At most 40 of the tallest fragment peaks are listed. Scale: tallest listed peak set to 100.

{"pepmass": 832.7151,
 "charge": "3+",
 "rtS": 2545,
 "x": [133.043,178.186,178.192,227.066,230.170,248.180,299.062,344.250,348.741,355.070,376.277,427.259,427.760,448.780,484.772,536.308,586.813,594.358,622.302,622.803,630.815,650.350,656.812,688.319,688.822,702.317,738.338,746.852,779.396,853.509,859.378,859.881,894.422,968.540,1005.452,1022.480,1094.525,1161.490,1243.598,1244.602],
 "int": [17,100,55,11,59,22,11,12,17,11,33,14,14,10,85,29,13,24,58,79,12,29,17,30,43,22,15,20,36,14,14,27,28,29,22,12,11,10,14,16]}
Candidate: [TMT6plex]-RGPALEDC[Carbamidomethyl]DC[Carbamidomethyl]AQDENC[Carbamidomethyl]K[TMT6plex]
Match confidence: almost certain, 99%
Chemical formula: C93[13C]8H164N28[15N]2O37S3; Monoisotopic mass: 2495.1245 Da; Mass error: -0.4 ppm; Intensity explained: 62%; Bonds covered: 10 of 16; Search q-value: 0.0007; Protein match: Growth arrest-specific protein 1 (GAS1, P54826)
Peak labels:
  376.277 y1
  536.308 y2
  650.350 y3
  779.396 y4
  894.422 y5
  1022.480 y6
  853.509 b6
  427.259 b6++
  968.540 b7
  484.772 b7++
  1243.598 b9
  622.302 b9++
  702.317 b10++
  859.378 b13++
  1005.452 y6-NH3
  594.358 b4-NH3
  133.043 C(cam) immonium
  230.170 tag ion
  427.760 b6++ isotope
  622.803 b9++ isotope
  859.881 b13++ isotope
  1244.602 b9 isotope

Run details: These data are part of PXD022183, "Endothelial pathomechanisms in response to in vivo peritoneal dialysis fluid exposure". The biological source of the sample is Homo sapiens. The sample was digested using trypsin. Mass spectrometer Q Exactive, fragmentation HCD.